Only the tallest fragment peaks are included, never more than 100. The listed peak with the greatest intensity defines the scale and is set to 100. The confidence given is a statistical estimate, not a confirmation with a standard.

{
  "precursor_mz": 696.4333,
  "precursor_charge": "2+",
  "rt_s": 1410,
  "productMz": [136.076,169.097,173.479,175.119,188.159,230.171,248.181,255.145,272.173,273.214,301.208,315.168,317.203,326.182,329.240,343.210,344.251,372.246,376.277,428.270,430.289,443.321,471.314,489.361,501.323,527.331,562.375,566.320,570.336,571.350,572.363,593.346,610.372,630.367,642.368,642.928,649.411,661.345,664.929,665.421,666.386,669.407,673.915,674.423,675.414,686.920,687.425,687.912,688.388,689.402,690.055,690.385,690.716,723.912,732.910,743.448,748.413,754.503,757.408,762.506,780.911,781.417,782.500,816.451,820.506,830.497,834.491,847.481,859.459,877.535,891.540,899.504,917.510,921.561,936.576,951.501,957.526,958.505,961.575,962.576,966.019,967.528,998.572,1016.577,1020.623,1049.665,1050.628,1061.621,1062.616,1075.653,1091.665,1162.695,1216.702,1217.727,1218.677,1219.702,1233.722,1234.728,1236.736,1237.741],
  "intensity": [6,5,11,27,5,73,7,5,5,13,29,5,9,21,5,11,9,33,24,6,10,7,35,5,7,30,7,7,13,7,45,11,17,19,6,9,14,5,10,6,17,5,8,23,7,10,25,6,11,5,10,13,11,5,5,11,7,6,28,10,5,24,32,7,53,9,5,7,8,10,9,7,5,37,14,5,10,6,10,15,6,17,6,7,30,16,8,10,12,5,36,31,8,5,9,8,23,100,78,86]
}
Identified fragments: {"175.119": "y1", "343.210": "y3", "610.372": "y6", "820.506": "y8", "921.561": "y9", "1020.623": "y10", "1091.665": "y11", "301.208": "b1", "372.246": "b2", "471.314": "b3", "572.363": "b4", "782.500": "b6", "936.576": "b8", "1049.665": "b9", "326.182": "y3-NH3", "593.346": "y6-NH3", "273.214": "a1", "344.251": "a2", "443.321": "a3", "754.503": "a6", "687.425": "precursor-H2O++", "230.171": "tag ion"}
Top hit: [+229.1629]-AAVTPLPGLPAR
Certainty: 0.99
Runners-up: none
Mods: a TMT 6/10/11-plex tag on the N-terminus
Molecular formula: C61[13C]4H111N16[15N]O16
Calculated mass: 1390.8499 Da
Mass error: +1.5 ppm
Share of listed intensity explained: 37%
Protein match: Protein MEMO1 (CHLRE_02g096200v5, A0A2K3E1W3)
Organism: Chlamydomonas reinhardtii
Precursor neutral mass: 1390.852 Da
Residues whose order the peaks leave open: P5-L6, P7-G8, P10-A11

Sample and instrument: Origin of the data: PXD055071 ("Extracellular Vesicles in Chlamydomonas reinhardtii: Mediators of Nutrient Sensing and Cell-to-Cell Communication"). Derived from Chlamydomonas reinhardtii. The study examines extracellular vesicles released by the green microalga Chlamydomonas reinhardtii at different growth stages and under nitrogen depletion. EV proteomes were compared across logarithmic growth, nitrogen depletion and plateau (stationary) stage cultures, each in triplicate. Conditions of this sample: material: extracellular vesicles from culture medium. The proteins were cleaved with trypsin. How were the spectra acquired? On Orbitrap Fusion, using HCD.